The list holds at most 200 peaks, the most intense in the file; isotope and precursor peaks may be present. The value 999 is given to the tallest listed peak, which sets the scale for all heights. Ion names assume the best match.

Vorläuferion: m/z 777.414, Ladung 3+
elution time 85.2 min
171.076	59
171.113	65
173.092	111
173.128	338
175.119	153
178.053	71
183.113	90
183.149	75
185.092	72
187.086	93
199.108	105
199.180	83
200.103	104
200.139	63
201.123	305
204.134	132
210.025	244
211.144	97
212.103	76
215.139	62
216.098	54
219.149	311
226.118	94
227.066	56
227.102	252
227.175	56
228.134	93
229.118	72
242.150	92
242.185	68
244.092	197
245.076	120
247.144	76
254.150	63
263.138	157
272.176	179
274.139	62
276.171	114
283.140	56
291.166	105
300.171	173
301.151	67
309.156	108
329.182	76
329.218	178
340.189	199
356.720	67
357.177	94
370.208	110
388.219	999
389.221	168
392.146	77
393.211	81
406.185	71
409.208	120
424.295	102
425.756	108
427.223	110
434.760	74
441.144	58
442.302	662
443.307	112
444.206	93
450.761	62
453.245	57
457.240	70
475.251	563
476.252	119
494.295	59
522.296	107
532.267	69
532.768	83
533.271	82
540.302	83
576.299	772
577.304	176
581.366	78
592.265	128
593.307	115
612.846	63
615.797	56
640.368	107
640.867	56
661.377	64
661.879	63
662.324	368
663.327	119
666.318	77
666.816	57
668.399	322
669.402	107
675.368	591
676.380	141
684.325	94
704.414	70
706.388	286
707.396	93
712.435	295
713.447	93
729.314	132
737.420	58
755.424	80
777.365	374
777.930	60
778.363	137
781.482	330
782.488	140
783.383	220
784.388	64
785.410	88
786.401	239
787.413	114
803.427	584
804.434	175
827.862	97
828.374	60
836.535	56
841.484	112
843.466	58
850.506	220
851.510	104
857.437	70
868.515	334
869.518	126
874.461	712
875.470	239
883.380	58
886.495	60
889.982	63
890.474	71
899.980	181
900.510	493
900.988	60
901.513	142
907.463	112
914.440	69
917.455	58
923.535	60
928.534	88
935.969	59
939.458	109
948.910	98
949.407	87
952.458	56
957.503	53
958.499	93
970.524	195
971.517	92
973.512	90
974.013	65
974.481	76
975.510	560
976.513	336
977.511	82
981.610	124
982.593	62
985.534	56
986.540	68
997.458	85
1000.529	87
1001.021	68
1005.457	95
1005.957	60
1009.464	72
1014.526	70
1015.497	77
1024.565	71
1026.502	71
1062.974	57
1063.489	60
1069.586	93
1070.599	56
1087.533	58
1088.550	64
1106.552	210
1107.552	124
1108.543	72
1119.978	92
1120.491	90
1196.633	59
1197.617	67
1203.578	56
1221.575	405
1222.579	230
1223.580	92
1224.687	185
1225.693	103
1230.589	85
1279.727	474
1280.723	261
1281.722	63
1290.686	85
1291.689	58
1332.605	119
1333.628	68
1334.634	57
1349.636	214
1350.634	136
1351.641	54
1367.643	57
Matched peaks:
388.219  y_4
576.299  y_6
874.461  y_9
442.302  b_4
675.368  y_7
803.427  y_8
475.251  y_5
975.510  y_10
1221.575  y_12
173.128  a_2
976.513  y_10 isotope
868.515  b_8
781.482  b_7
668.399  b_6
201.123  b_2
227.102  internal PE
786.401  y_8-17
875.470  y_9 isotope
1222.579  y_12 isotope
850.506  b_8-18
1349.636  y_13
1106.552  y_11
340.189  internal IPE
244.092  internal QD
1224.687  b_11
329.218  b_3
577.304  y_6 isotope
804.434  y_8 isotope
389.221  y_4 isotope
782.488  b_7 isotope
1350.634  y_13 isotope
204.134  y_2
869.518  b_8 isotope
1107.552  y_11 isotope
476.252  y_5 isotope
1332.605  y_13-17
443.307  b_4 isotope
173.092  internal TA
370.208  y_4-18
425.756  b_8-18(2+)
669.402  b_6 isotope
291.166  y_3
199.108  internal PE-28
851.510  b_8-18 isotope
200.103  internal AQ
1225.693  b_11 isotope
424.295  b_4-18
211.144  internal IP
357.177  internal IQD
444.206  internal SIQD
228.134  internal QV
242.150  internal IQ
1223.580  y_12 2nd isotope
183.113  b_2-18
785.410  y_8-18
540.302  internal PEISI
977.511  y_10 2nd isotope
393.211  y_8-18(2+)
666.318  y_13-18(2+)
329.182  y_7-18(2+)
183.149  internal IP-28
434.760  b_8(2+)
185.092  internal SP
457.240  y_5-18
857.437  y_9-17
242.185  internal LK
301.151  internal TAQ
1088.550  y_11-18
612.846  b_11(2+)
200.139  internal QV-28
274.139  y_3-17
935.969  y_18-18(2+)
666.816  y_13-18(2+) isotope
283.140  internal TAQ-18
216.098  internal QD-28
1351.641  y_13 2nd isotope
957.503  y_10-18
Proposed peptide: SLKIPEISIQDMTAQVTSPSGK
Certainty: 99%
Formula: C100H172N26O35S | Calculated monoisotopic mass: 2329.2199 Da | Backbone bonds with an ion: 18 of 21 | Source protein: Filamin-A (FLNA, P21333) | Observed mass: 2329.220 Da | Order taken from the database: S1-L2, P5-E6, G21-K22

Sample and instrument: Species of origin: Homo sapiens. Fragmentation was done with HCD.